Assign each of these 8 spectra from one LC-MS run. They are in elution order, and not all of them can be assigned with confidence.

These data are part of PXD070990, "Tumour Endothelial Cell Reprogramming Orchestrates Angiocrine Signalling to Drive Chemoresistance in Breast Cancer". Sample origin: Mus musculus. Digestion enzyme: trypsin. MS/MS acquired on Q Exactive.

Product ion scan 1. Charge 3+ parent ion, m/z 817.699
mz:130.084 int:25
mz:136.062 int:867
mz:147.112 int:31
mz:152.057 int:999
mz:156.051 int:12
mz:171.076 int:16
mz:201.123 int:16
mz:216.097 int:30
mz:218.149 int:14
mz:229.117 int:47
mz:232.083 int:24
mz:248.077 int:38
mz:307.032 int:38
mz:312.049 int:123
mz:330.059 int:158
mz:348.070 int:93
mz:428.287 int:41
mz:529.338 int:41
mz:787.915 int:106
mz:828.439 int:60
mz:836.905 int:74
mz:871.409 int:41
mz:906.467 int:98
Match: LDNTPAS(+79.97)PPRS(+79.97)PTEPSDTPIAK
Confidence: moderate
Not ruled out: LDNTPAS(+79.97)PPRSPT(+79.97)EPSDTPIAK [very low]; LDNT(+79.97)PASPPRS(+79.97)PTEPSDTPIAK [very low]
Same sequence; the site is what is uncertain.
Neutral mass: 2450.075 Da
What each peak is for the first candidate:
mz:130.084 int:25 (y1-NH3)
mz:136.062 int:867 (?)
mz:147.112 int:31 (y1)
mz:152.057 int:999 (?)
mz:156.051 int:12 (?)
mz:171.076 int:16 (?)
mz:201.123 int:16 (a2)
mz:216.097 int:30 (?)
mz:218.149 int:14 (y2)
mz:229.117 int:47 (b2)
mz:232.083 int:24 (?)
mz:248.077 int:38 (?)
mz:307.032 int:38 (?)
mz:312.049 int:123 (?)
mz:330.059 int:158 (?)
mz:348.070 int:93 (?)
mz:428.287 int:41 (y4)
mz:529.338 int:41 (y5)
mz:787.915 int:106 (y15-H3PO4(2+))
mz:828.439 int:60 (y8)
mz:836.905 int:74 (y15(2+))
mz:871.409 int:41 (y16-H3PO4(2+))
mz:906.467 int:98 (?)

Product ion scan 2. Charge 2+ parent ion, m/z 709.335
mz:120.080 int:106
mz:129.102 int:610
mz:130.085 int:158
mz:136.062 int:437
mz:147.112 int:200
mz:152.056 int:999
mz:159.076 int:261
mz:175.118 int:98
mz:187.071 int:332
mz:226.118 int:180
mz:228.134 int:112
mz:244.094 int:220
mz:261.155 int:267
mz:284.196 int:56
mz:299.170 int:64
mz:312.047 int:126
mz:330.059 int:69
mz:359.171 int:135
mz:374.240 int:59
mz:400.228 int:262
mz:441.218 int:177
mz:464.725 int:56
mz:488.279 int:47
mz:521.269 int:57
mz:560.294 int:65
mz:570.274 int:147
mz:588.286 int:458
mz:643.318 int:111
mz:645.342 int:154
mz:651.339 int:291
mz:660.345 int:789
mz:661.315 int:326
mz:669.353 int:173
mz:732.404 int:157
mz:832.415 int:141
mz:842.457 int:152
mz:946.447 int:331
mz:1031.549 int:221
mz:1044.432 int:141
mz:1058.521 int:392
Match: RQSS(+79.97)FPFNLNK
Confidence: moderate
Not ruled out: RQS(+79.97)SFPFNLNK [very low]
Same sequence; the site is what is uncertain.
Neutral mass: 1416.655 Da
What each peak is for the first candidate:
mz:120.080 int:106 (F immonium)
mz:129.102 int:610 (y1-H2O)
mz:130.085 int:158 (y1-NH3)
mz:136.062 int:437 (?)
mz:147.112 int:200 (y1)
mz:152.056 int:999 (?)
mz:159.076 int:261 (?)
mz:175.118 int:98 (?)
mz:187.071 int:332 (?)
mz:226.118 int:180 (?)
mz:228.134 int:112 (?)
mz:244.094 int:220 (?)
mz:261.155 int:267 (y2)
mz:284.196 int:56 (?)
mz:299.170 int:64 (?)
mz:312.047 int:126 (?)
mz:330.059 int:69 (?)
mz:359.171 int:135 (int(PFN))
mz:374.240 int:59 (y3)
mz:400.228 int:262 (?)
mz:441.218 int:177 (b4-H3PO4)
mz:464.725 int:56 (?)
mz:488.279 int:47 (y4)
mz:521.269 int:57 (?)
mz:560.294 int:65 (?)
mz:570.274 int:147 (?)
mz:588.286 int:458 (b5-H3PO4)
mz:643.318 int:111 (?)
mz:645.342 int:154 (?)
mz:651.339 int:291 (?)
mz:660.345 int:789 (parent-H3PO4(2+))
mz:661.315 int:326 (?)
mz:669.353 int:173 (?)
mz:732.404 int:157 (y6)
mz:832.415 int:141 (b7-H3PO4)
mz:842.457 int:152 (?)
mz:946.447 int:331 (b8-H3PO4)
mz:1031.549 int:221 (?)
mz:1044.432 int:141 (b8)
mz:1058.521 int:392 (?)

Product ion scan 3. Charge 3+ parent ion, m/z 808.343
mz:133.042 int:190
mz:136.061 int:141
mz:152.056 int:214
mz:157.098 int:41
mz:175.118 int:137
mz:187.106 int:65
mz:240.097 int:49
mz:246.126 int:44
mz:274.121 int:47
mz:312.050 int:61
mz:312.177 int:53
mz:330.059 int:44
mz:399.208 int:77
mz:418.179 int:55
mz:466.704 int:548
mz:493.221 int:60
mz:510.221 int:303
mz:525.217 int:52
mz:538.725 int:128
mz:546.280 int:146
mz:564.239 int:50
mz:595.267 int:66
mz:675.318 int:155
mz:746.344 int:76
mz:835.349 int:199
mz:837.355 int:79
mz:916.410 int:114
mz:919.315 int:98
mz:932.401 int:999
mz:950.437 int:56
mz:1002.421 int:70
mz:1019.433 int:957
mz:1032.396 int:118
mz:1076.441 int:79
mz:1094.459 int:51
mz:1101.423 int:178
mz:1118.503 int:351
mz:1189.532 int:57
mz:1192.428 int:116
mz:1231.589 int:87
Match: STS(+79.97)PHDVDLC(+57.02)LVSPC(+57.02)EFSHR
Confidence: moderate
Not ruled out: ST(+79.97)SPHDVDLC(+57.02)LVSPC(+57.02)EFSHR [very low]; S(+79.97)TSPHDVDLC(+57.02)LVSPC(+57.02)EFSHR [very low]
Same sequence; the site is what is uncertain.
Neutral mass: 2422.007 Da
What each peak is for the first candidate:
mz:133.042 int:190 (C(cam) immonium)
mz:136.061 int:141 (?)
mz:152.056 int:214 (?)
mz:157.098 int:41 (?)
mz:175.118 int:137 (y1)
mz:187.106 int:65 (int(VS))
mz:240.097 int:49 (?)
mz:246.126 int:44 (int(LC(+57.02)-CO))
mz:274.121 int:47 (int(LC(+57.02)))
mz:312.050 int:61 (?)
mz:312.177 int:53 (y2)
mz:330.059 int:44 (?)
mz:399.208 int:77 (y3)
mz:418.179 int:55 (y6(2+))
mz:466.704 int:548 (y7(2+))
mz:493.221 int:60 (?)
mz:510.221 int:303 (y8(2+))
mz:525.217 int:52 (?)
mz:538.725 int:128 (?)
mz:546.280 int:146 (y4)
mz:564.239 int:50 (int(PHDVD))
mz:595.267 int:66 (?)
mz:675.318 int:155 (y5)
mz:746.344 int:76 (?)
mz:835.349 int:199 (y6)
mz:837.355 int:79 (?)
mz:916.410 int:114 (?)
mz:919.315 int:98 (b8)
mz:932.401 int:999 (y7)
mz:950.437 int:56 (?)
mz:1002.421 int:70 (?)
mz:1019.433 int:957 (y8)
mz:1032.396 int:118 (b9)
mz:1076.441 int:79 (?)
mz:1094.459 int:51 (b10-H3PO4)
mz:1101.423 int:178 (?)
mz:1118.503 int:351 (y9)
mz:1189.532 int:57 (?)
mz:1192.428 int:116 (b10)
mz:1231.589 int:87 (y10)

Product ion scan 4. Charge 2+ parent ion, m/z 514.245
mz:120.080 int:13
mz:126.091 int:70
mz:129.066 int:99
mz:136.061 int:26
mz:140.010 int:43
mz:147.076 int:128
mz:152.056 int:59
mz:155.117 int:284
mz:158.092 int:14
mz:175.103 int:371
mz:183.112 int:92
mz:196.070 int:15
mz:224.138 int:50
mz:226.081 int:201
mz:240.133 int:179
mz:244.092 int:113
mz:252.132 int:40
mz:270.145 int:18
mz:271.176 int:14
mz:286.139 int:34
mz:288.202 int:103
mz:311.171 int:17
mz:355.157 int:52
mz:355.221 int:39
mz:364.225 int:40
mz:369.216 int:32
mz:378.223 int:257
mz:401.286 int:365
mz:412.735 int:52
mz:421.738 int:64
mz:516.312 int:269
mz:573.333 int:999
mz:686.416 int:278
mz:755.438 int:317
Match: SSS(+79.97)LGDLLR
Confidence: very high
Monoisotopic mass: 1026.4747 Da; Neutral mass: 1026.475 Da; Residues the ladder does not order: S1-S3, L8-R9
What each peak is:
mz:120.080 int:13 (?)
mz:126.091 int:70 (?)
mz:129.066 int:99 (?)
mz:136.061 int:26 (?)
mz:140.010 int:43 (?)
mz:147.076 int:128 (a2)
mz:152.056 int:59 (?)
mz:155.117 int:284 (?)
mz:158.092 int:14 (y1-NH3)
mz:175.103 int:371 (?)
mz:183.112 int:92 (?)
mz:196.070 int:15 (?)
mz:224.138 int:50 (?)
mz:226.081 int:201 (?)
mz:240.133 int:179 (?)
mz:244.092 int:113 (b3-H3PO4)
mz:252.132 int:40 (?)
mz:270.145 int:18 (?)
mz:271.176 int:14 (y2-NH3)
mz:286.139 int:34 (int(LGD))
mz:288.202 int:103 (y2)
mz:311.171 int:17 (?)
mz:355.157 int:52 (?)
mz:355.221 int:39 (?)
mz:364.225 int:40 (?)
mz:369.216 int:32 (?)
mz:378.223 int:257 (y7-H3PO4(2+))
mz:401.286 int:365 (y3)
mz:412.735 int:52 (?)
mz:421.738 int:64 (y8-H3PO4(2+))
mz:516.312 int:269 (y4)
mz:573.333 int:999 (y5)
mz:686.416 int:278 (y6)
mz:755.438 int:317 (y7-H3PO4)

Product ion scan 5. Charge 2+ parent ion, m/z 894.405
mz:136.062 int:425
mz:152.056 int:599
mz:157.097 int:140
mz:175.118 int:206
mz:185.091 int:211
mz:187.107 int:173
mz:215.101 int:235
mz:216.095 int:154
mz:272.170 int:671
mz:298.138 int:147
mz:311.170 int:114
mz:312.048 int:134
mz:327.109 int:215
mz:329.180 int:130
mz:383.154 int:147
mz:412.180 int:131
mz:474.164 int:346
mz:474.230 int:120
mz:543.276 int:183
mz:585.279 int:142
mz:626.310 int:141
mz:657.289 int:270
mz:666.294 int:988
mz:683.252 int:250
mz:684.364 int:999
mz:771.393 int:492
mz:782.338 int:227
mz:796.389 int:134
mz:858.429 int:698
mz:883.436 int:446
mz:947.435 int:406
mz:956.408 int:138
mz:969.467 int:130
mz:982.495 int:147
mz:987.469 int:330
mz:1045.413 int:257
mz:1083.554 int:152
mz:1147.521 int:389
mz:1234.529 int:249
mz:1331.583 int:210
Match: DVTNLTVGGFTPM(+15.99)S(+79.97)PR
Confidence: high
Monoisotopic mass: 1786.7961 Da; Neutral mass: 1786.795 Da; Residues the ladder does not order: D1-V2, T3-L5, T6-V7, G8-T11, P12-S14
What each peak is:
mz:136.062 int:425 (?)
mz:152.056 int:599 (?)
mz:157.097 int:140 (?)
mz:175.118 int:206 (y1)
mz:185.091 int:211 (?)
mz:187.107 int:173 (a2)
mz:215.101 int:235 (b2)
mz:216.095 int:154 (?)
mz:272.170 int:671 (y2)
mz:298.138 int:147 (b3-H2O)
mz:311.170 int:114 (int(TNL-H2O))
mz:312.048 int:134 (?)
mz:327.109 int:215 (?)
mz:329.180 int:130 (int(TNL))
mz:383.154 int:147 (?)
mz:412.180 int:131 (b4-H2O)
mz:474.164 int:346 (?)
mz:474.230 int:120 (?)
mz:543.276 int:183 (b5)
mz:585.279 int:142 (y5-H3PO4)
mz:626.310 int:141 (b6-H2O)
mz:657.289 int:270 (?)
mz:666.294 int:988 (?)
mz:683.252 int:250 (y5)
mz:684.364 int:999 (?)
mz:771.393 int:492 (?)
mz:782.338 int:227 (?)
mz:796.389 int:134 (?)
mz:858.429 int:698 (?)
mz:883.436 int:446 (?)
mz:947.435 int:406 (y9-H3PO4)
mz:956.408 int:138 (?)
mz:969.467 int:130 (?)
mz:982.495 int:147 (?)
mz:987.469 int:330 (b10-NH3)
mz:1045.413 int:257 (y9)
mz:1083.554 int:152 (?)
mz:1147.521 int:389 (?)
mz:1234.529 int:249 (?)
mz:1331.583 int:210 (?)

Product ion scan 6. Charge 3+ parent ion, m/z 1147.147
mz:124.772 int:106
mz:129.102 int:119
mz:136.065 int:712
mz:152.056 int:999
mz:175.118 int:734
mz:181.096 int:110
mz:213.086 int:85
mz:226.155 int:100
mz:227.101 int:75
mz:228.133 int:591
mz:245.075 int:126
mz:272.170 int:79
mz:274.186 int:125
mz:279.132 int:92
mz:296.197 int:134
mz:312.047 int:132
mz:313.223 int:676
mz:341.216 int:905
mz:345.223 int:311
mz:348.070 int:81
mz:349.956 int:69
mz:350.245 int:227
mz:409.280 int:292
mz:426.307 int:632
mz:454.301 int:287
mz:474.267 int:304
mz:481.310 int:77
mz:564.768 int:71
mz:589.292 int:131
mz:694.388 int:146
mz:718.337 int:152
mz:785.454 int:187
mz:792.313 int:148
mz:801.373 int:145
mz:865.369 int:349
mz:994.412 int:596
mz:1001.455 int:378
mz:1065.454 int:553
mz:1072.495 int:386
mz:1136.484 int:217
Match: LGGLLPAGGENGPEATDVS(+79.97)DEDEAAEM(+15.99)EDEAVR
Confidence: moderate
Not ruled out: LGGLLPAGGENGPEAT(+79.97)DVSDEDEAAEM(+15.99)EDEAVR [very low]
Same sequence; the site is what is uncertain.
Neutral mass: 3438.419 Da
What each peak is for the first candidate:
mz:124.772 int:106 (?)
mz:129.102 int:119 (?)
mz:136.065 int:712 (?)
mz:152.056 int:999 (?)
mz:175.118 int:734 (y1)
mz:181.096 int:110 (?)
mz:213.086 int:85 (?)
mz:226.155 int:100 (?)
mz:227.101 int:75 (int(PE))
mz:228.133 int:591 (b3)
mz:245.075 int:126 (int(DE))
mz:272.170 int:79 (?)
mz:274.186 int:125 (y2)
mz:279.132 int:92 (?)
mz:296.197 int:134 (?)
mz:312.047 int:132 (?)
mz:313.223 int:676 (a4)
mz:341.216 int:905 (b4)
mz:345.223 int:311 (y3)
mz:348.070 int:81 (?)
mz:349.956 int:69 (?)
mz:350.245 int:227 (?)
mz:409.280 int:292 (?)
mz:426.307 int:632 (a5)
mz:454.301 int:287 (b5)
mz:474.267 int:304 (y4)
mz:481.310 int:77 (?)
mz:564.768 int:71 (?)
mz:589.292 int:131 (y5)
mz:694.388 int:146 (?)
mz:718.337 int:152 (y6)
mz:785.454 int:187 (?)
mz:792.313 int:148 (?)
mz:801.373 int:145 (y7-CH4SO)
mz:865.369 int:349 (y7)
mz:994.412 int:596 (y8)
mz:1001.455 int:378 (y9-CH4SO)
mz:1065.454 int:553 (y9)
mz:1072.495 int:386 (?)
mz:1136.484 int:217 (y10)

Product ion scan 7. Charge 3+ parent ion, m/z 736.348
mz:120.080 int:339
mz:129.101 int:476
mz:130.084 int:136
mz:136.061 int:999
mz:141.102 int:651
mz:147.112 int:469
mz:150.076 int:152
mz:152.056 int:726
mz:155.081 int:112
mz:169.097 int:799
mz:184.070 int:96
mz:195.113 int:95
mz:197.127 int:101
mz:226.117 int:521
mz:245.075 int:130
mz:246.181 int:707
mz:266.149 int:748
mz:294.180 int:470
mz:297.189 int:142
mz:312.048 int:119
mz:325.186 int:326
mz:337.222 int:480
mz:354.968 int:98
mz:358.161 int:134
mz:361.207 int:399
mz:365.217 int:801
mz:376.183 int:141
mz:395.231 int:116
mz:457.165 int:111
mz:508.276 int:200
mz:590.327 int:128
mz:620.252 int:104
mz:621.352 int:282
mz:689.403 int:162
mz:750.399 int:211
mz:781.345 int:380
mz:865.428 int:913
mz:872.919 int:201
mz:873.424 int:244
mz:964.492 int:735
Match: APPVPGAVSGGS(+79.97)GEVDELFDVK
Confidence: moderate
Not ruled out: APPVPGAVS(+79.97)GGSGEVDELFDVK [very low]
Same sequence; the site is what is uncertain.
Neutral mass: 2206.022 Da
What each peak is for the first candidate:
mz:120.080 int:339 (F immonium)
mz:129.101 int:476 (y1-H2O)
mz:130.084 int:136 (y1-NH3)
mz:136.061 int:999 (?)
mz:141.102 int:651 (a2)
mz:147.112 int:469 (y1)
mz:150.076 int:152 (?)
mz:152.056 int:726 (?)
mz:155.081 int:112 (int(PG))
mz:169.097 int:799 (b2)
mz:184.070 int:96 (?)
mz:195.113 int:95 (int(PP))
mz:197.127 int:101 (int(PV))
mz:226.117 int:521 (int(PGA))
mz:245.075 int:130 (int(DE))
mz:246.181 int:707 (y2)
mz:266.149 int:748 (b3)
mz:294.180 int:470 (int(PPV))
mz:297.189 int:142 (?)
mz:312.048 int:119 (?)
mz:325.186 int:326 (int(VPGA))
mz:337.222 int:480 (a4)
mz:354.968 int:98 (?)
mz:358.161 int:134 (int(DEL))
mz:361.207 int:399 (y3)
mz:365.217 int:801 (b4)
mz:376.183 int:141 (int(LFD))
mz:395.231 int:116 (?)
mz:457.165 int:111 (?)
mz:508.276 int:200 (y4)
mz:590.327 int:128 (b7)
mz:620.252 int:104 (?)
mz:621.352 int:282 (y5)
mz:689.403 int:162 (b8)
mz:750.399 int:211 (y6)
mz:781.345 int:380 (?)
mz:865.428 int:913 (y7)
mz:872.919 int:201 (y18-H3PO4(2+))
mz:873.424 int:244 (y18-H3PO4(2+) isotope)
mz:964.492 int:735 (y8)

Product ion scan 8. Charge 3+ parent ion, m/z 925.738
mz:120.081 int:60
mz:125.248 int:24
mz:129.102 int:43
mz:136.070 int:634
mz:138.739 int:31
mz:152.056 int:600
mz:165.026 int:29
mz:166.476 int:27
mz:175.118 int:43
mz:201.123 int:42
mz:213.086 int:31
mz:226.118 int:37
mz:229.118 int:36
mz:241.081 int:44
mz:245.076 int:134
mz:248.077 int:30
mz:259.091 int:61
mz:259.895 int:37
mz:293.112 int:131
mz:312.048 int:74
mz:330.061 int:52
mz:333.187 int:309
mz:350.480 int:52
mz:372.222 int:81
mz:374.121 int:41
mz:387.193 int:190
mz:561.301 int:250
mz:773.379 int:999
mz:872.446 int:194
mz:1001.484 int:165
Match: GLPSNNS(+79.97)LDFLDEEYEVPDLDGTR
Confidence: low
Not ruled out: GLPS(+79.97)NNSLDFLDEEYEVPDLDGTR [very low]; GLPSNNSLDFLDEEY(+79.97)EVPDLDGTR [very low]
Same sequence; the site is what is uncertain.
Neutral mass: 2774.192 Da
What each peak is for the first candidate:
mz:120.081 int:60 (F immonium)
mz:125.248 int:24 (?)
mz:129.102 int:43 (?)
mz:136.070 int:634 (?)
mz:138.739 int:31 (?)
mz:152.056 int:600 (?)
mz:165.026 int:29 (?)
mz:166.476 int:27 (?)
mz:175.118 int:43 (y1)
mz:201.123 int:42 (int(LD-CO))
mz:213.086 int:31 (int(PD))
mz:226.118 int:37 (?)
mz:229.118 int:36 (int(LD))
mz:241.081 int:44 (int(EE-H2O))
mz:245.076 int:134 (int(DE))
mz:248.077 int:30 (?)
mz:259.091 int:61 (int(EE))
mz:259.895 int:37 (?)
mz:293.112 int:131 (int(EY))
mz:312.048 int:74 (?)
mz:330.061 int:52 (?)
mz:333.187 int:309 (y3)
mz:350.480 int:52 (?)
mz:372.222 int:81 (?)
mz:374.121 int:41 (int(DEE))
mz:387.193 int:190 (y7(2+))
mz:561.301 int:250 (y5)
mz:773.379 int:999 (y7)
mz:872.446 int:194 (y8)
mz:1001.484 int:165 (y9)